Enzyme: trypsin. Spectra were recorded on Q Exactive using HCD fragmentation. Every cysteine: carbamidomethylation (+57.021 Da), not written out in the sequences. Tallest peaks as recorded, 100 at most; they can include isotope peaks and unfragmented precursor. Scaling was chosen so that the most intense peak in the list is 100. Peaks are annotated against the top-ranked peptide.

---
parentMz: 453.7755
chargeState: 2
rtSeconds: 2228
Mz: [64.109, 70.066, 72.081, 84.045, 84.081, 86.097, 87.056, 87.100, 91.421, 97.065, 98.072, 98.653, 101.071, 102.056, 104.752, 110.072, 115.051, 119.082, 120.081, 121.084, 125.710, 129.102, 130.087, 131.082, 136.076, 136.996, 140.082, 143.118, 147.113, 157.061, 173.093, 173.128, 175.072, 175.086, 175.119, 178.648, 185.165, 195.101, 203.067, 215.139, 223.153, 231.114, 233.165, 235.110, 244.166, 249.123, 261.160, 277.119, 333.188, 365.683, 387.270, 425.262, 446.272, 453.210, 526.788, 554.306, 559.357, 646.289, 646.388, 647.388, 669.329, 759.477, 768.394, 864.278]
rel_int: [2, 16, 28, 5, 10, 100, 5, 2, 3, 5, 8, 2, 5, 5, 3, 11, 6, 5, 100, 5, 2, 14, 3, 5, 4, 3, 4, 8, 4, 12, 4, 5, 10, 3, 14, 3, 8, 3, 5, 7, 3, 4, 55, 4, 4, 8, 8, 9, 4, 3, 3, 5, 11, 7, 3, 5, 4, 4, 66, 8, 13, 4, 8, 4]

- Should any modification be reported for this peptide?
  No, none to report.

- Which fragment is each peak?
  {"175.119": "y1", "333.188": "y3", "446.272": "y4", "559.357": "y5", "646.388": "y6", "759.477": "y7", "261.160": "b2", "233.165": "a2", "215.139": "internal LT", "86.097": "Imm-L/I", "120.081": "Imm-F", "87.100": "Imm-L/I iso1", "121.084": "Imm-F iso1", "647.388": "y6 iso1"}

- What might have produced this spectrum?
  FISLLTGR, near certain, 99%

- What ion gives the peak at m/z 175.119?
  You are looking at y1 at m/z 175.119, which corresponds to the last residue (R), charge 1+.

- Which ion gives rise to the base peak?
  m/z 86.097 is labelled Imm-L/I, which refers to the immonium ion of leucine or isoleucine.